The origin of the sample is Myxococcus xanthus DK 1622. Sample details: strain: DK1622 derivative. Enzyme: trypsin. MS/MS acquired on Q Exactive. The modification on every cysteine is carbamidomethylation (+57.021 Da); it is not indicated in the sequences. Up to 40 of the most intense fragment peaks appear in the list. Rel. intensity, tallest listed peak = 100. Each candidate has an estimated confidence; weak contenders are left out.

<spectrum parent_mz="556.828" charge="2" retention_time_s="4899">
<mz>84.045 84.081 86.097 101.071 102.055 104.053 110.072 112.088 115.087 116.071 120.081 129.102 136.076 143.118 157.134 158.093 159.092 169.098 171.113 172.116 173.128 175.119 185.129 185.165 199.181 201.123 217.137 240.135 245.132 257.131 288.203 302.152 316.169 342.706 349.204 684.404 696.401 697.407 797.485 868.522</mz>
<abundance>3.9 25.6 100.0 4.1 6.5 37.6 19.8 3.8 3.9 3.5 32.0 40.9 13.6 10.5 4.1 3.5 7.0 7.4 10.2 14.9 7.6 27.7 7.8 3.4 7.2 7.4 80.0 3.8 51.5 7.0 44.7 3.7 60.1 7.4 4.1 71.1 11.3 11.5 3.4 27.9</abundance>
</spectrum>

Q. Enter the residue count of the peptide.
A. 10 amino acid residues.

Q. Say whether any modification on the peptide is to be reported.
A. No modifications to list.

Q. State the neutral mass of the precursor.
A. Using (m/z − 1.00728) × 2, the mass is 1111.641 Da.

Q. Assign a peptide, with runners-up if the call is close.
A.
#1 MIAIPAIDLR [very high, 99%]

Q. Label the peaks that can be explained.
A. 86.097 imm. L/I | 104.053 imm. M | 112.088 imm. R-NH3 | 157.134 internal-IA-CO | 158.093 y1-NH3 | 169.098 internal-PA | 175.119 y1 | 185.129 internal-IA | 217.137 a2 | 245.132 b2 | 288.203 y2 | 316.169 b3 | 342.706 y6 2+ | 684.404 y6 | 797.485 y7 | 868.522 y8

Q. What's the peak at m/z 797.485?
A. The peak at m/z 797.485 is assigned to y7, which represents the last 7 residues (IPAIDLR), charge 1+.

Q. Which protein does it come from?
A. 1-(5-phosphoribosyl)-5-[(5-phosphoribosylamino)methylideneamino] imidazole-4-carboxamide isomerase (hisA, Q1D4M2), residues 1 to 10.

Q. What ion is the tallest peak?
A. You are looking at imm. L/I at m/z 86.097, which corresponds to the immonium ion of leucine or isoleucine.

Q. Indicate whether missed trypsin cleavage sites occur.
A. Count: 0.